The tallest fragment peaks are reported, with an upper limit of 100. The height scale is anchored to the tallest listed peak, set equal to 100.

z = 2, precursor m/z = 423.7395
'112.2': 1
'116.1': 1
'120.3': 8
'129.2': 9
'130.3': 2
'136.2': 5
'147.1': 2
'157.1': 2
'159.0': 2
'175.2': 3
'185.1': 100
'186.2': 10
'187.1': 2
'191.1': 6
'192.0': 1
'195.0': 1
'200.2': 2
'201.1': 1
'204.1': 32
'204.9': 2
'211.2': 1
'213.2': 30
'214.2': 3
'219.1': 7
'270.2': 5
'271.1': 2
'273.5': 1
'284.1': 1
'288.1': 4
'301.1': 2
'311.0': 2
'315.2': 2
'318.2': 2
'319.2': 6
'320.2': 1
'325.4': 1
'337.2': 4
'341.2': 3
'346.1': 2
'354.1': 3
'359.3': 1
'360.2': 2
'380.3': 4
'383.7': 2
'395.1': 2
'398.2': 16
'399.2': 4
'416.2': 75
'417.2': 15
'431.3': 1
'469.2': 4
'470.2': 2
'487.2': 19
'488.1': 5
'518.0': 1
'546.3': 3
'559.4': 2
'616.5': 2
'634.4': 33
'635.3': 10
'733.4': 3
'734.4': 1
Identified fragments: {"204.1": "y2", "319.2": "y3", "416.2": "y4", "487.2": "y5", "634.4": "y6", "733.4": "y7", "213.2": "b2", "129.2": "y1-18", "398.2": "y4-18", "469.2": "y5-18", "185.1": "a2", "120.3": "F immonium", "417.2": "y4+i", "488.1": "y5+i", "635.3": "y6+i", "734.4": "y7+i"}
Leading candidate: LVFAPDGK (near certain, 99%)
PTMs: none; Molecular formula: C40H63N9O11; Calculated monoisotopic mass: 845.4647 Da; Intensity explained: 76%; Bonds covered: 6 of 7; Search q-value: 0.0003; Residues whose order the peaks leave open: G7-K8

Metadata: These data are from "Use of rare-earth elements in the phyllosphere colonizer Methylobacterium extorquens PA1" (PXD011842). The origin of the sample is Methylorubrum extorquens PA1. Sample conditions: strain: PA1; material: bacterial cells. The protease here was trypsin. Note that the data were acquired on Orbitrap Fusion with HCD fragmentation. Fragment tolerance: 0.5 m/z.